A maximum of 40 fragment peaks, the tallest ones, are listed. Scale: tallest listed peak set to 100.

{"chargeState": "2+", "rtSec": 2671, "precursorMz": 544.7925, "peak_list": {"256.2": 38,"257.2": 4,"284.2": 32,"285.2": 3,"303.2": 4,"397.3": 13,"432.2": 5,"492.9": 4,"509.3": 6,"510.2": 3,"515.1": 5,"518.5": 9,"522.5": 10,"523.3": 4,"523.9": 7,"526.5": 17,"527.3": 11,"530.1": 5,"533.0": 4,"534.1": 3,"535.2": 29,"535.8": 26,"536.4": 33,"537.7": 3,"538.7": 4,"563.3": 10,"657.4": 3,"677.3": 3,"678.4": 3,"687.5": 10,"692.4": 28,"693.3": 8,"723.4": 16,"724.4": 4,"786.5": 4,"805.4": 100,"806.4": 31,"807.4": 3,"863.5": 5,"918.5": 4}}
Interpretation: (+57.02)-LLIEMEQR (85%)
Modifications: carbamidomethylation on the N-terminus
Matched intensity: 64%
Protein: Creatine kinase B-type (Ckb, Q04447)
Protein positions: 359-366
Protein's organism: Mus musculus
Precursor neutral mass: 1087.570 Da
Order taken from the database: Q7-R8
Peak identities: {"805.4": "y6", "256.2": "a2", "284.2": "b2", "806.4": "y6 M+1", "692.4": "y5", "535.8": "parent-H2O 2+", "526.5": "b4", "397.3": "b3", "563.3": "y4", "693.3": "y5 M+1", "509.3": "b4-NH3", "432.2": "y3", "918.5": "y7", "303.2": "y2", "786.5": "b6", "657.4": "b5"}

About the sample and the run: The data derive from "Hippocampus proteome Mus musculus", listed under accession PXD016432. Organism(s): Mus musculus. Protein cleavage by trypsin. Fragment spectra were generated by CID and measured on Orbitrap Fusion ETD. Fragments were measured at unit resolution, so match them within 0.5 m/z.